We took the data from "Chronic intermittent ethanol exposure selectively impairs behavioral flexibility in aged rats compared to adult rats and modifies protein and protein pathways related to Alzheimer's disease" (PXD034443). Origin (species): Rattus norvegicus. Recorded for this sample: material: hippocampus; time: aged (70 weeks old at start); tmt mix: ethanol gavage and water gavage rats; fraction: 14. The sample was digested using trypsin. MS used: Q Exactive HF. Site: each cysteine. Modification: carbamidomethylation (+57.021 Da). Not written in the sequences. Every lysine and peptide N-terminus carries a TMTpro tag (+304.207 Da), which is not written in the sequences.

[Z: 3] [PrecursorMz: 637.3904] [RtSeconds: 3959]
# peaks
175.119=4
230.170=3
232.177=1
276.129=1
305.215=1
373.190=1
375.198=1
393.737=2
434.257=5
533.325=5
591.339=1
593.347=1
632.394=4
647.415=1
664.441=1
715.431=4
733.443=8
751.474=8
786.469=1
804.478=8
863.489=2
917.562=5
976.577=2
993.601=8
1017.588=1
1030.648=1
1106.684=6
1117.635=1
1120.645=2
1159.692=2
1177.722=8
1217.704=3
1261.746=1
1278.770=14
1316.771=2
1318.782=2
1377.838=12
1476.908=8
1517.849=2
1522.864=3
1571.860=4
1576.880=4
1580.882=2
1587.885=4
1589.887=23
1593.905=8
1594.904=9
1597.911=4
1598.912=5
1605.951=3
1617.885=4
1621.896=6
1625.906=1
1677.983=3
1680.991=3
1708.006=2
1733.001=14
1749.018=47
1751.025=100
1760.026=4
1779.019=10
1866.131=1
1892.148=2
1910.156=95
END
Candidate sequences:
1) EVVTAIIESGKR, 99%
Modifications: only the fixed ones | Theoretical neutral mass: 1909.1494 Da | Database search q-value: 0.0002 | Measured neutral mass: 1909.149 Da | Stretches of unproven order: G10-K11
Assigned peaks: 175.119 -> y1; 305.215 -> tag ion; 434.257 -> b1; 533.325 -> b2; 632.394 -> b3; 647.415 -> y3-NH3; 664.441 -> y3; 715.431 -> b4-H2O; 733.443 -> b4; 751.474 -> y4; 786.469 -> b5-H2O; 804.478 -> b5; 863.489 -> y5-NH3; 917.562 -> b6; 976.577 -> y6-NH3; 993.601 -> y6; 1030.648 -> b7; 1106.684 -> y7; 1159.692 -> b8; 1177.722 -> y8; 1261.746 -> y9-NH3; 1278.770 -> y9; 1377.838 -> y10; 1476.908 -> y11; 1910.156 -> precursor